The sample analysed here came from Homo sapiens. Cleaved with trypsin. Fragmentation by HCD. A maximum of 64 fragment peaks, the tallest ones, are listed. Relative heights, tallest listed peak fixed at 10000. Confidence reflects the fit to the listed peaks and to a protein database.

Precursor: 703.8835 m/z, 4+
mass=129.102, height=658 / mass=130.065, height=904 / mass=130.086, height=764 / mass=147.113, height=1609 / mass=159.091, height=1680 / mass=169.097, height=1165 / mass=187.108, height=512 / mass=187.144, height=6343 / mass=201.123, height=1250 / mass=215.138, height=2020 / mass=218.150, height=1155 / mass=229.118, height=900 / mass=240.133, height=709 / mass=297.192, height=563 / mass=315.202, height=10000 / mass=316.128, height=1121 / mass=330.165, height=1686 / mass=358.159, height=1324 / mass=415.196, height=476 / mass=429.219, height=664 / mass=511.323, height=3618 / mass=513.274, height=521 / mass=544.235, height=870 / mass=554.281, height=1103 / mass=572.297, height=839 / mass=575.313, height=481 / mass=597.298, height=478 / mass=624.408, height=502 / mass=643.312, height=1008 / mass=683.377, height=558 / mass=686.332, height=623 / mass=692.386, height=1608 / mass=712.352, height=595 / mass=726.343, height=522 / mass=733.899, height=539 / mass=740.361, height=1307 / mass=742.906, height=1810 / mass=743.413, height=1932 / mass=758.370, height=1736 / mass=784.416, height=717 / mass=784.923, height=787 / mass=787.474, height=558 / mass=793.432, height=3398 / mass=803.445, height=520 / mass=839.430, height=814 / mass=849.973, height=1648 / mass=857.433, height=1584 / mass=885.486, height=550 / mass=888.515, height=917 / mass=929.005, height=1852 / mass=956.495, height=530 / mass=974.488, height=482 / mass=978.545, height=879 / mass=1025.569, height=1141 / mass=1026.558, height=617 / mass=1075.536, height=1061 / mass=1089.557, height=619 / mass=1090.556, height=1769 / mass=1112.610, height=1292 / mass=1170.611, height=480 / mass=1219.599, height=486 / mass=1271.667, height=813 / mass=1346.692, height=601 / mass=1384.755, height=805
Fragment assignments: y1-18 129.10 | y1-17 130.09 | y1 147.11 | immonium W 159.09 | int. PA 169.10 | int. VS 187.11 | a2 187.14 | y2-17 201.12 | b2 215.14 | y2 218.15 | int. ID 229.12 | y3-18 297.19 | y3 315.20 | int. EW 316.13 | b3 330.17 | int. DLE 358.16 | int. EWV 415.20 | y5 511.32 | int. DLEW 544.24 | b5-18 554.28 | b5 572.30 | y6 624.41 | y13-18^2 683.38 | y13^2 692.39 | y14-18^2 733.90 | b6-18 740.36 | y14^2 742.91 | y14^2 isotope 743.41 | b6 758.37 | y15-18^2 784.42 | y15-17^2 784.92 | y7 787.47 | y15^2 793.43 | b7-18 839.43 | y16^2 849.97 | b7 857.43 | y17^2 885.49 | y8 888.52 | y18^2 929.01 | b8 956.50 | y19^2 978.55 | y9 1025.57 | y10 1112.61
Candidate: TIDLEWVVSAITTGTISHTYIPVPAK [almost certain]
Elemental formula: C130H206N30O39; Theoretical neutral mass: 2811.5058 Da; Mass error: -0.3 ppm; Protein: CMP-N-acetylneuraminate-beta-galactosamide-alpha-2,3-sialyltransferase 1 (ST3GAL1, Q11201); Position in protein: 211-236; Protein's organism: Homo sapiens; Neutral mass: 2811.505 Da